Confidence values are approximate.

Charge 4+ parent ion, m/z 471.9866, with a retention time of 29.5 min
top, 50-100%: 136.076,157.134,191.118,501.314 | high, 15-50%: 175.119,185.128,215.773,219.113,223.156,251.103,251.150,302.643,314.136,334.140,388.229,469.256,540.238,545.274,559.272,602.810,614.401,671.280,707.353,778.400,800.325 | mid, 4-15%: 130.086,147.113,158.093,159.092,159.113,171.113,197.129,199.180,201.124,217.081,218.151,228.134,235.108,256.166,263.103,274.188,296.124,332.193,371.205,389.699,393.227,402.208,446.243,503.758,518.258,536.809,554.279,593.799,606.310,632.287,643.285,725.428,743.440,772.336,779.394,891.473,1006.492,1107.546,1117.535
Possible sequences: {"ALAFDYPTDLATHHNAK": "very high, 99%"}
Elemental formula: C85H125N23O26
Theoretical neutral mass: 1883.9166 Da
Precursor mass error: +0.4 ppm
Matched intensity: 55%
Bond coverage: 14 of 16
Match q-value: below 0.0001
Source protein: Lysosomal alpha glucosidase (EmuJ_000141000, A0A077RD32)
Residues: 691-707
Organism: Echinococcus multilocularis
Fragment annotation: 147.11 (y1); 218.15 (y2); 332.19 (y3); 469.26 (y4); 606.31 (y5); 707.35 (y6); 778.40 (y7); 389.70 (y7^2); 891.47 (y8); 446.24 (y8^2); 1006.49 (y9); 503.76 (y9^2); 554.28 (y10^2); 602.81 (y11^2); 402.21 (y11^3); 185.13 (b2); 256.17 (b3); 518.26 (b5); 1107.55 (b10); 130.09 (y1-NH3); 201.12 (y2-NH3); 545.27 (y10-H2O^2); 593.80 (y11-H2O^2); 157.13 (a2); 191.12 (internal AF-CO); 217.08 (internal TD); 219.11 (internal AF); 235.11 (internal FD-CO); 263.10 (internal FD); 296.12 (internal PTD-H2O); 314.14 (internal PTD); 334.14 (internal AFD); 136.08 (Y immonium)

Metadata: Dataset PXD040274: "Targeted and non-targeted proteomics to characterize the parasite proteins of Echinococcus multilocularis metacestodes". Source organism: Echinococcus multilocularis. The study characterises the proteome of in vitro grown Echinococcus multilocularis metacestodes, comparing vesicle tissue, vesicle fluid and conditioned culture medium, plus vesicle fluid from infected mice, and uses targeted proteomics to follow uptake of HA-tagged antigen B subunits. Conditions of this sample: material: metacestode vesicle tissue; method: nanoLC C18, Q Exactive, data-dependent label-free. Digestion was done with trypsin. The fragmentation method was HCD.